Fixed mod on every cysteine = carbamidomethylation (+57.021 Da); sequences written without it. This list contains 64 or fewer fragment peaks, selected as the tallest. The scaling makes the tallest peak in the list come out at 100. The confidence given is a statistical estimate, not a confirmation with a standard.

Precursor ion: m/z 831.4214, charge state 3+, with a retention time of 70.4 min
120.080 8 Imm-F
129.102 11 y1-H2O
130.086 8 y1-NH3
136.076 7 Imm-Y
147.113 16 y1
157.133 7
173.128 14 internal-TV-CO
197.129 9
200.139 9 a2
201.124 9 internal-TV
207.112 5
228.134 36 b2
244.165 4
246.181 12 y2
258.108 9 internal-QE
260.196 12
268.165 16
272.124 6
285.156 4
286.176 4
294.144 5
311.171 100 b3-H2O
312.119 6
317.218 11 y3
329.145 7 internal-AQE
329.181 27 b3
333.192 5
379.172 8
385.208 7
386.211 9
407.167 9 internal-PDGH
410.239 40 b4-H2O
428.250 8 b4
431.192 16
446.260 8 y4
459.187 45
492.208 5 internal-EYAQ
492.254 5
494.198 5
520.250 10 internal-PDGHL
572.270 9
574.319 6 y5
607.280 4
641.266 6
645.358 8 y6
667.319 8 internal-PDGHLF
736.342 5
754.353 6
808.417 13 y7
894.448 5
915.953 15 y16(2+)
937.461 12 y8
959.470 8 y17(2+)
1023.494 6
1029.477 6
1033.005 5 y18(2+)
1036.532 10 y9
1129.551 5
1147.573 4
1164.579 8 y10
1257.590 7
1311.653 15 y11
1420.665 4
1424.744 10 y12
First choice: (carb)-AITVFSPDGHLFQVEYAQEAVK
Match probability: 99%
Molecular formula: C114H170N28O35
Calculated mass: 2491.2383 Da
Precursor error: +1.6 ppm
Explained intensity: 66%
Precursor neutral mass: 2491.242 Da

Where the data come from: Source organism: Homo sapiens. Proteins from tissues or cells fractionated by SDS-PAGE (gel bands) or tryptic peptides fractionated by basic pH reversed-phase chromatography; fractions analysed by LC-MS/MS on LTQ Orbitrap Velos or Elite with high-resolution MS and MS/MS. Conditions of this sample: clinical group: histologically normal; time: adult; material: CD4+ T cells; extract: basic reversed-phase peptide fractionation; method: basic reversed-phase fractionation, LTQ Orbitrap Elite; fraction: 16. The digesting enzyme was trypsin. Dissociation method: HCD.